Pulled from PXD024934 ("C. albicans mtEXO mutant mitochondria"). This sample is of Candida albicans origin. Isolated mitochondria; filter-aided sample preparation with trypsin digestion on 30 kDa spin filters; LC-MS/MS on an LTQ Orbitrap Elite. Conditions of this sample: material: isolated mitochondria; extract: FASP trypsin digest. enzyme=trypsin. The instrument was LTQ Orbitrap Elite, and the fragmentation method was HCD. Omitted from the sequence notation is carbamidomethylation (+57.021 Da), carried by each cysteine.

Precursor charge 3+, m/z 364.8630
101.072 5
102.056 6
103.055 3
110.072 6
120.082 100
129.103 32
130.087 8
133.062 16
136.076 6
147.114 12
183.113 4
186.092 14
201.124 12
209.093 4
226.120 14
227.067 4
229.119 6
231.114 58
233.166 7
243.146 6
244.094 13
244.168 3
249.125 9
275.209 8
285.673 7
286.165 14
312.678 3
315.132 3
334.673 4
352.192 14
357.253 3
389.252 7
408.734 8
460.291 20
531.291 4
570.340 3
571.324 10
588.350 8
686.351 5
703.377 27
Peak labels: [(147.114, "y1"), (275.209, "y2"), (389.252, "y3"), (460.291, "y4"), (588.350, "y5"), (703.377, "y6"), (352.192, "y6++"), (408.734, "y7++"), (129.103, "y1-H2O"), (130.087, "y1-NH3"), (571.324, "y5-NH3"), (286.165, "y5-NH3++"), (686.351, "y6-NH3"), (102.056, "a1"), (249.125, "a2"), (201.124, "int ID-CO"), (229.119, "int ID"), (243.146, "int NK"), (244.094, "int DQ"), (315.132, "int DQA"), (101.072, "imm. Q"), (120.082, "imm. F")]
Peptide matches:
1. EFIDQANKK: 99%
PTMs: none | Elemental formula: C48H77N13O16 | Theoretical neutral mass: 1091.5611 Da | Error: +5.5 ppm | Intensity explained: 67% | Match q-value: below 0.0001 | Protein match: Mitochondrial outer membrane protein OM14 C-terminal domain-containing protein (CAALFM_C101490WA, Q5A8Z9) | Residues: 50-58 | Precursor neutral mass: 1091.567 Da